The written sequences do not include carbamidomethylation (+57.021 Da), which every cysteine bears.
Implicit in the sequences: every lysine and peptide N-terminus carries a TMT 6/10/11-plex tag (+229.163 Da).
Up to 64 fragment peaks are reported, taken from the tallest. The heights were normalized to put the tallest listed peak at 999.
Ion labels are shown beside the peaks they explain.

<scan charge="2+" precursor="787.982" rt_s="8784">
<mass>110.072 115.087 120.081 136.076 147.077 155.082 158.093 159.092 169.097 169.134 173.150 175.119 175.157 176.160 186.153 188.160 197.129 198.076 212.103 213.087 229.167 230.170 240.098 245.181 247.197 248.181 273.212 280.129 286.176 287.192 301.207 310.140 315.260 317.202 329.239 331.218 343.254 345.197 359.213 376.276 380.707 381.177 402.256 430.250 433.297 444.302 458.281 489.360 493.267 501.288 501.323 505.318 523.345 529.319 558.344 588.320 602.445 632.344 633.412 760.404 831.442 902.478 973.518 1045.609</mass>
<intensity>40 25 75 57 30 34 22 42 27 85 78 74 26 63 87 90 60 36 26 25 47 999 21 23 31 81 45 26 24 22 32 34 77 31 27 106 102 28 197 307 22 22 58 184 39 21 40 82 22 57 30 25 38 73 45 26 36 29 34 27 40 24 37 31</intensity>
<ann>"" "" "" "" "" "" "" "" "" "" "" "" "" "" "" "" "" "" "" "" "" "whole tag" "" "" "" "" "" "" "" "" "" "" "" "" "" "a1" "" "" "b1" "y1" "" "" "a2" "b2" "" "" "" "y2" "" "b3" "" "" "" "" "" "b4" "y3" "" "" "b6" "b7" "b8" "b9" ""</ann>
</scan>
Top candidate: EAASTAAAALLK 0.99
Mods: only the fixed ones | Elemental formula: C64[13C]8H125N15[15N]2O21 | Monoisotopic mass: 1573.9445 Da | Cleavages seen: 10 of 11 | Observed mass: 1573.949 Da

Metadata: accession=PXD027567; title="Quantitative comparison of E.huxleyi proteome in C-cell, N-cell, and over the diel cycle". Species: Emiliania huxleyi. The enzyme used for digestion was trypsin. The peptide ions were fragmented by HCD; the mass spectrometer was Q Exactive HF.